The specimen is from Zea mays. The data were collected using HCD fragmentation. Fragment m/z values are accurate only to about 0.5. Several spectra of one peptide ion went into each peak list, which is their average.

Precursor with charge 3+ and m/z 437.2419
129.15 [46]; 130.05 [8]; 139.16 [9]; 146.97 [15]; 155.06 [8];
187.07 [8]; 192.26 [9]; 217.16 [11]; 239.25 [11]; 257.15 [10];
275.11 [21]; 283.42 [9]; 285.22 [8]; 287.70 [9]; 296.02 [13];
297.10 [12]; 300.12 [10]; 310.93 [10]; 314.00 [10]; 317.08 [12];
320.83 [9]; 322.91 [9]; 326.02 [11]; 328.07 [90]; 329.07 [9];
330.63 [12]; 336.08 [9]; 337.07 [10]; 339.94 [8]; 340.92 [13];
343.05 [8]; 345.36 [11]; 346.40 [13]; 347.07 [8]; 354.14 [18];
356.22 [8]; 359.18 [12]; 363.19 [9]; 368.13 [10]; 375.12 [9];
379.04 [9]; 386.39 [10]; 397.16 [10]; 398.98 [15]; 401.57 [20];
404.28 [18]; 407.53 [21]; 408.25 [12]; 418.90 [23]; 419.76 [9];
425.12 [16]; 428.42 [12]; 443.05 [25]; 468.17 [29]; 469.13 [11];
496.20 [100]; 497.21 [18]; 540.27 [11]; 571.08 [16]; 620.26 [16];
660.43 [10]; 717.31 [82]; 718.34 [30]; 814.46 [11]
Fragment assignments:
- y1+, 146.97
- y2+, 275.11
- y3+, 404.28
- y5+, 620.26
- y6+, 717.31
- y6++, 359.18
- b3++, 129.15
- b4+, 328.07
- b5+, 425.12
- b6+, 496.20
- b3+ or y2-H2O+, 257.15
- b6+ iso1, 497.21
- y6+ iso1, 718.34
Match: KGAAPAPPSEEKK [secure]
Modifications: none | Elemental formula: C57H96N16O19 | Monoisotopic mass: 1308.7038 Da | Explained intensity: 44%